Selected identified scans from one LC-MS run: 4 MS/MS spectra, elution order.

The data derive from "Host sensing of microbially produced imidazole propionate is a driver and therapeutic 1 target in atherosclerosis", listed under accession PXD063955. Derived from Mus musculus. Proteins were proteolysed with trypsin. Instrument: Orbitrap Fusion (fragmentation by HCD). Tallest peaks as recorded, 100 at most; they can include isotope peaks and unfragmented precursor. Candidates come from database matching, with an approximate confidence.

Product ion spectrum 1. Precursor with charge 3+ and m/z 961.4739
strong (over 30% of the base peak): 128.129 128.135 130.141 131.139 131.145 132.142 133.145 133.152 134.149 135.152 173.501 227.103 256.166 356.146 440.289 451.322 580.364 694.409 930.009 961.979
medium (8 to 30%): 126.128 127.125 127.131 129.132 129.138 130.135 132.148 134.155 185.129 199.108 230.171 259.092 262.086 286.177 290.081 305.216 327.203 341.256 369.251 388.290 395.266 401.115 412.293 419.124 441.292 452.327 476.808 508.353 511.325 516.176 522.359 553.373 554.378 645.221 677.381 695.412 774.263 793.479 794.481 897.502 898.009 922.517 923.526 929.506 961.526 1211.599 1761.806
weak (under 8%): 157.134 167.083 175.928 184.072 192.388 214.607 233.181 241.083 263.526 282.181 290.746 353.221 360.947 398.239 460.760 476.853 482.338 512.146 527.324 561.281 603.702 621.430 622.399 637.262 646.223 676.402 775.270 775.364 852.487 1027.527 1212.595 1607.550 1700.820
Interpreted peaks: 126.128 reporter ion, 127.125 reporter ion, 127.131 reporter ion, 128.129 reporter ion, 128.135 reporter ion, 129.132 reporter ion, 129.138 reporter ion, 130.135 reporter ion, 130.141 reporter ion, 131.139 reporter ion, 131.145 reporter ion, 132.142 reporter ion, 132.148 reporter ion, 133.145 reporter ion, 133.152 reporter ion, 134.149 reporter ion, 134.155 reporter ion, 135.152 reporter ion, 157.134 a2+, 185.129 b2+, 256.166 b3+, 305.216 whole tag, 327.203 int. AALA, 341.256 a4+, 356.146 int. PEE, 369.251 b4+, 401.115 int. EEC[Carbamidomethyl]-H2O, 412.293 a5+, 419.124 int. EEC[Carbamidomethyl], 440.289 b5+, 441.292 b5+ isotope, 451.322 y1+, 452.327 y1+ isotope, 516.176 int. PEEC[Carbamidomethyl], 553.373 b6+, 554.378 b6+ isotope, 580.364 y2+, 645.221 int. PEEC[Carbamidomethyl]E, 646.223 int. PEEC[Carbamidomethyl]E isotope, 676.402 y3-H2O+, 677.381 y3-NH3+, 694.409 y3+, 695.412 y3+ isotope, 774.263 int. PEEC[Carbamidomethyl]EE, 775.270 int. PEEC[Carbamidomethyl]EE isotope, 775.364 y10-NH3++, 793.479 y4+, 794.481 y4+ isotope, 922.517 y5+, 923.526 y5+ isotope, 1211.599 y7+, 1212.595 y7+ isotope
Best hit: LAALALASSENSSTPEEC[Carbamidomethyl]EEVNEK[TMTpro] (fairly confident)
Molecular formula: C113[13C]7H197N29[15N]2O48S | Calculated mass: 2881.3824 Da | Residues whose order the peaks leave open: L1-A2, A7-E17, C18-E19

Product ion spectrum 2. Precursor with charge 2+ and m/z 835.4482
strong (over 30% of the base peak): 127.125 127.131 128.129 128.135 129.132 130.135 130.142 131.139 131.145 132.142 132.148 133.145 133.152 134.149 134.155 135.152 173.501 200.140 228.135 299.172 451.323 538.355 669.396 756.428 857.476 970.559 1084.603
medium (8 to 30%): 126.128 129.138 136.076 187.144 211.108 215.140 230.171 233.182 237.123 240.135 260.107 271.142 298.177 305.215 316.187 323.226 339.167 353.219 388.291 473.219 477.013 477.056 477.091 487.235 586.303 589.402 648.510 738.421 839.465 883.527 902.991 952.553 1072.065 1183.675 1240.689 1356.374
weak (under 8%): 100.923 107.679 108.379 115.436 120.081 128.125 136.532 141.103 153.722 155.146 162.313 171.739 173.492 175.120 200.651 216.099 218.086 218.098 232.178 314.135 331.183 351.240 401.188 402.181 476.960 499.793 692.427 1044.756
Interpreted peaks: 126.128 reporter ion, 127.125 reporter ion, 127.131 reporter ion, 128.125 reporter ion, 128.129 reporter ion, 128.135 reporter ion, 129.132 reporter ion, 129.138 reporter ion, 130.135 reporter ion, 130.142 reporter ion, 131.139 reporter ion, 131.145 reporter ion, 132.142 reporter ion, 132.148 reporter ion, 133.145 reporter ion, 133.152 reporter ion, 134.149 reporter ion, 134.155 reporter ion, 135.152 reporter ion, 187.144 int. LT-CO, 200.140 a2+, 211.108 b2-NH3+, 215.140 int. LT, 228.135 b2+, 260.107 int. AMG, 271.142 int. GVN, 299.172 b3+, 305.215 whole tag, 402.181 int. MGVN, 451.323 y1+, 487.235 b5+, 538.355 y2+, 586.303 b6+, 669.396 y3+, 738.421 y4-H2O+, 756.428 y4+, 839.465 y5-H2O+, 857.476 y5+, 952.553 y6-H2O+, 970.559 y6+, 1084.603 y7+, 1183.675 y8+, 1240.689 y9+
Best hit: NLAMGVNLTSMSK[TMTpro] (confident)
Molecular formula: C64[13C]7H125N17[15N]2O22S2 | Calculated mass: 1668.8864 Da | Residues whose order the peaks leave open: N1-L2

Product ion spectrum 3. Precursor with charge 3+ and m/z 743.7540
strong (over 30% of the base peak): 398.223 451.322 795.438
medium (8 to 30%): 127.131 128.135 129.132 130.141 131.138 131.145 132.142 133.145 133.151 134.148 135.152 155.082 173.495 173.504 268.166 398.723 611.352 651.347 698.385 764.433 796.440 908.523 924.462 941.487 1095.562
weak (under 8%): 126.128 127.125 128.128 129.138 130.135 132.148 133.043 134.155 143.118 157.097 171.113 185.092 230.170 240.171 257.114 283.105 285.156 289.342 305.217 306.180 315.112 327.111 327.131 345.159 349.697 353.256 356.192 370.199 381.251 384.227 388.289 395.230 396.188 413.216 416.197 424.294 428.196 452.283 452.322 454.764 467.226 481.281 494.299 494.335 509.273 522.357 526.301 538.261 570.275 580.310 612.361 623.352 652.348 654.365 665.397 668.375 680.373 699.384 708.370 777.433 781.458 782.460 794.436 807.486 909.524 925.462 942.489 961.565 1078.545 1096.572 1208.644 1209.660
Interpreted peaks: 126.128 reporter ion, 127.125 reporter ion, 127.131 reporter ion, 128.128 reporter ion, 128.135 reporter ion, 129.132 reporter ion, 129.138 reporter ion, 130.135 reporter ion, 130.141 reporter ion, 131.138 reporter ion, 131.145 reporter ion, 132.142 reporter ion, 132.148 reporter ion, 133.043 immonium C(cam), 133.145 reporter ion, 133.151 reporter ion, 134.148 reporter ion, 134.155 reporter ion, 135.152 reporter ion, 143.118 a2+, 155.082 int. PG, 157.097 int. PS-CO, 171.113 b2+, 185.092 int. PS, 268.166 int. PGL, 285.156 b3+, 305.217 whole tag, 306.180 y2++, 315.112 int. C[Carbamidomethyl]PG, 345.159 int. ALC[Carbamidomethyl], 349.697 y3++, 356.192 b4+, 381.251 int. PGLL, 396.188 b5-NH3+, 398.223 y4++, 398.723 y4++ isotope, 413.216 b5+, 416.197 int. AALC[Carbamidomethyl], 428.196 int. LC[Carbamidomethyl]PG, 451.322 y1+, 452.322 y1+ isotope, 454.764 y5++, 494.335 int. PGLLL, 509.273 b6-NH3+, 526.301 b6+, 580.310 b7-NH3+, 611.352 y2+, 612.361 y2+ isotope, 651.347 b8-NH3+, 652.348 b8-NH3+ isotope, 668.375 b8+, 680.373 y3-H2O+, 698.385 y3+, 699.384 y3+ isotope, 764.433 b9-NH3+, 777.433 y4-H2O+, 781.458 b9+, 782.460 b9+ isotope, 795.438 y4+, 796.440 y4+ isotope, 908.523 y5+, 909.524 y5+ isotope, 924.462 b10-NH3+, 925.462 b10-NH3+ isotope, 941.487 b10+, 942.489 b10+ isotope, 1078.545 b12-NH3+, 1095.562 b12+, 1096.572 b12+ isotope, 1208.644 b13+
Best hit: LGNAGIAALC[Carbamidomethyl]PGLLLPSC[Carbamidomethyl]K[TMTpro] (confident)
Molecular formula: C92[13C]7H170N24[15N]2O27S2 | Calculated mass: 2228.2346 Da | Residues whose order the peaks leave open: L1-G2, P11-G12

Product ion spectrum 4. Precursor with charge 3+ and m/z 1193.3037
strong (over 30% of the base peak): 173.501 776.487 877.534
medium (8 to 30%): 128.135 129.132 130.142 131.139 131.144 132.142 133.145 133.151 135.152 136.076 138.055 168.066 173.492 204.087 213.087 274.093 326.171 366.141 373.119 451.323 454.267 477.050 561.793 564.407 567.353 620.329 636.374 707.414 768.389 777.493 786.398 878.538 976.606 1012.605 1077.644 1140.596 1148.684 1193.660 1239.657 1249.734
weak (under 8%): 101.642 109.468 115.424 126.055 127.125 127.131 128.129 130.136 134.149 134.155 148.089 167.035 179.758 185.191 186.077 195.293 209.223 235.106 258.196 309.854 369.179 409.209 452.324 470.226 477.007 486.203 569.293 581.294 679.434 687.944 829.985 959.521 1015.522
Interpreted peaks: 127.125 reporter ion, 127.131 reporter ion, 128.129 reporter ion, 128.135 reporter ion, 129.132 reporter ion, 130.136 reporter ion, 130.142 reporter ion, 131.139 reporter ion, 131.144 reporter ion, 132.142 reporter ion, 133.145 reporter ion, 133.151 reporter ion, 134.149 reporter ion, 134.155 reporter ion, 135.152 reporter ion, 136.076 immonium Y, 213.087 int. PD, 235.106 int. AY, 326.171 int. PDI, 369.179 b4-H2O+, 373.119 int. C[Carbamidomethyl]PD, 451.323 y1+, 452.324 y1+ isotope, 454.267 int. PGSLV, 470.226 b5-H2O+, 486.203 int. C[Carbamidomethyl]PDI, 564.407 y2+, 567.353 int. PGSLVI, 569.293 b6-H2O+, 679.434 y3+, 768.389 b8-H2O+, 776.487 y4+, 777.493 y4+ isotope, 786.398 b8+, 877.534 y5+, 878.538 y5+ isotope, 976.606 y6+, 1077.644 y7+, 1140.596 b12+, 1148.684 y8+, 1239.657 b13+, 1249.734 y9+
Best hit: VGTETVQAPGSLVISAYAVC[Carbamidomethyl]PDITATVTPDLK[TMTpro] (fairly confident)
Molecular formula: C152[13C]7H262N36[15N]2O52S | Calculated mass: 3576.8922 Da | Residues whose order the peaks leave open: V1-A8, P9-L12, I14-I23